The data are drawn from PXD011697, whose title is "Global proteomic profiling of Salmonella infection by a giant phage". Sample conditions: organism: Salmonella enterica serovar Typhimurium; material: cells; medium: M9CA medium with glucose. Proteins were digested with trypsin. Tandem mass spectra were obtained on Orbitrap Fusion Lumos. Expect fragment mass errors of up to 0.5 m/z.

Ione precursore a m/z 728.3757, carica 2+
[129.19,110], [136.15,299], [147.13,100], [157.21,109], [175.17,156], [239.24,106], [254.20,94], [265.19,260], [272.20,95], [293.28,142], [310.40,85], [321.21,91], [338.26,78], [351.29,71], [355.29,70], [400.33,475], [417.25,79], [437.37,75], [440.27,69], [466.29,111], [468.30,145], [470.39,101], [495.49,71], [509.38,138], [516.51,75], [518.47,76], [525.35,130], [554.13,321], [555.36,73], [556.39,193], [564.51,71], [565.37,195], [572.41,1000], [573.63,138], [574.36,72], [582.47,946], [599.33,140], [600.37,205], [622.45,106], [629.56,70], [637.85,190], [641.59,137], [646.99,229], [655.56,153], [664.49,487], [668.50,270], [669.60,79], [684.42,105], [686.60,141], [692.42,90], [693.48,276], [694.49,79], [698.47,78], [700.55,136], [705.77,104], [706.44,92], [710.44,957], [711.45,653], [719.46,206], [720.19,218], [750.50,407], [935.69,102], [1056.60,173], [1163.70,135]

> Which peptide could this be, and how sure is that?
YEGGNK(+57.02)GHRPGVK
Probability: 90%

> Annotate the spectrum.
129.19 is y1-H2O | 147.13 is y1 | 265.19 is a2 | 293.28 is b2 | 400.33 is y4 | 468.30 is y8++ | 525.35 is y9++ | 554.13 is y10++ | 556.39 is y5 | 582.47 is y11++ | 655.56 is b12++ | 693.48 is y6 | 694.49 is y6 M+1 | 706.44 is b6 | 719.46 is parent-H2O++ | 750.50 is y7 | 935.69 is y8 | 1056.60 is b9 | 1163.70 is y11

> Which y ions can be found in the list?
y1, y4, y5, y6, y7, y8, y9, y10 and y11.

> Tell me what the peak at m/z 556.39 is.
That peak, m/z 556.39, is y5: the last 5 residues (RPGVK), charge 1+.

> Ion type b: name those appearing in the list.
b2, b6, b9 and b12.

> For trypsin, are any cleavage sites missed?
It has none.